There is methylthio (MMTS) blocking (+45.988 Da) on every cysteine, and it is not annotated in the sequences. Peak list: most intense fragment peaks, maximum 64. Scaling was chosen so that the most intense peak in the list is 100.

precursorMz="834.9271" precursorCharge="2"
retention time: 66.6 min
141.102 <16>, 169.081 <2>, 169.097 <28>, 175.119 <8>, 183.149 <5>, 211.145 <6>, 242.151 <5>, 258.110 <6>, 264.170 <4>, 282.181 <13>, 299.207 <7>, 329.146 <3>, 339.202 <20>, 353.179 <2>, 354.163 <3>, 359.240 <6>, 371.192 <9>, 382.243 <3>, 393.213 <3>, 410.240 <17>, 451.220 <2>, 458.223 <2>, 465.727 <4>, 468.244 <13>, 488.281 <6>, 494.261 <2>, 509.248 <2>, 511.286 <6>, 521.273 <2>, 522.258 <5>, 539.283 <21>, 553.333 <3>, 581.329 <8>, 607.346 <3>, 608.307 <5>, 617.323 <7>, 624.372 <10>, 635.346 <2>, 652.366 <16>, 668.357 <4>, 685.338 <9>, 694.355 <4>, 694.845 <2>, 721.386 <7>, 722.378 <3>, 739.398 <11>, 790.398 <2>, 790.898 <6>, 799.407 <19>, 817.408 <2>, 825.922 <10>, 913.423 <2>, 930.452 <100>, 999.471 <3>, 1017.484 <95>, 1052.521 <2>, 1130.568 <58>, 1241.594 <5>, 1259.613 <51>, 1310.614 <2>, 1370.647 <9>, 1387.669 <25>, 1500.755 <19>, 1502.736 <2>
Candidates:
- APLQELSPSEEEALR 99%
Theoretical neutral mass: 1667.8366 Da | Precursor mass error: +1.8 ppm | Explained intensity: 95% | Cleavages seen: 11 of 14 | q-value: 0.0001 | Neutral mass: 1667.840 Da | Stretches of unproven order: P8-E10, A13-L14
Explained peaks: 930.45 y8 | 1017.48 y9 | 1130.57 y10 | 1259.61 y11 | 169.10 b2 | 1387.67 y12 | 539.28 b5 | 339.20 internal-PLQ | 1500.76 y13 | 799.41 y14^2 | 410.24 b4 | 652.37 b6 | 141.10 a2 | 468.24 internal-PLQE | 282.18 b3 | 739.40 b7 | 624.37 a6 | 825.92 precursor-H2O^2 | 685.34 y12-H2O^2 | 1370.65 y12-NH3 | 371.19 internal-LQE | 581.33 internal-PLQEL | 175.12 y1 | 617.32 y5 | 721.39 b7-H2O | 258.11 internal-QE | 488.28 y4 | 359.24 y3 | 211.15 internal-PL | 511.29 a5 | 790.90 y14-NH3^2 | 242.15 internal-LQ | 183.15 internal-PL-CO | 1241.59 y11-H2O | 522.26 b5-NH3 | 668.36 internal-PLQELS | 264.17 b3-H2O | 465.73 y8^2 | 722.38 b7-NH3 | 999.47 y9-H2O | 393.21 b4-NH3 | 382.24 a4 | 458.22 internal-QELS | 521.27 b5-H2O | 509.25 y9^2 | 913.42 y8-NH3 | 790.40 y14-H2O^2 | 635.35 b6-NH3 | 353.18 internal-LQE-H2O | 1052.52 b10 | 1310.61 b12

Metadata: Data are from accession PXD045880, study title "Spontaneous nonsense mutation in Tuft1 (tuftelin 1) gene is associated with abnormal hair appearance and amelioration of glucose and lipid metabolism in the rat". The sample comes from Rattus norvegicus. The study asks how a spontaneous nonsense mutation in the Tuft1 gene, found in the BXH6 recombinant inbred rat strain, affects glucose and lipid metabolism. Liver proteomes of four wild-type and four Tuft1 mutant BXH6 rats were compared by label-free DDA proteomics. The sample: strain: BXH6 recombinant inbred; material: liver; genotype: wild type. The sample was digested using trypsin. These are HCD spectra acquired on Orbitrap Exploris 480.